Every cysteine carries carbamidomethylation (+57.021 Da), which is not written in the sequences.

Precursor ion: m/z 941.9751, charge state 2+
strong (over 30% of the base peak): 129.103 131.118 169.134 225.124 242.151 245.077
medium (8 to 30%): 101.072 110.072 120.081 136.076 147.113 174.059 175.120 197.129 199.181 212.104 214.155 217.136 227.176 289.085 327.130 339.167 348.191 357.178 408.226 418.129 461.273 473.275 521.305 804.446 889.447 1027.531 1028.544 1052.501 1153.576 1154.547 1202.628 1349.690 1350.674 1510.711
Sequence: IQLDPVTYNNGM[Oxidation]IGGFK, good, 90%
Chemical formula: C84H131N21O26S
Error: +3.3 ppm
Explained intensity: 43%
Cleavages seen: 4 of 16
Species: Neurospora crassa
Neutral mass: 1881.936 Da
Residues the ladder does not order: I1-Q2, L3-M12, G14-F16
Assigned peaks:
- imm. Q, 101.072
- imm. F, 120.081
- y1-H2O, 129.103
- imm. Y, 136.076
- y1, 147.113
- a2, 214.155
- b2-NH3, 225.124
- b2, 242.151
- internal QLD, 357.178
- y4, 408.226
- y5, 521.305
- y9-CH4SO, 889.447
- y13-CH4SO, 1349.690
- y14-H2O, 1510.711

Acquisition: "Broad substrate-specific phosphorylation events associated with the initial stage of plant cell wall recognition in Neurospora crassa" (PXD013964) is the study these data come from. Species sampled: Neurospora crassa. Sample details: strain: FGSC 2489; genotype: wild type; medium: Vogel's salts, pre-grown on 2% sucrose; treatment: cellobiose; dose: 0.5%; time: 2 minute. Protease used: trypsin. Data were collected on Q Exactive.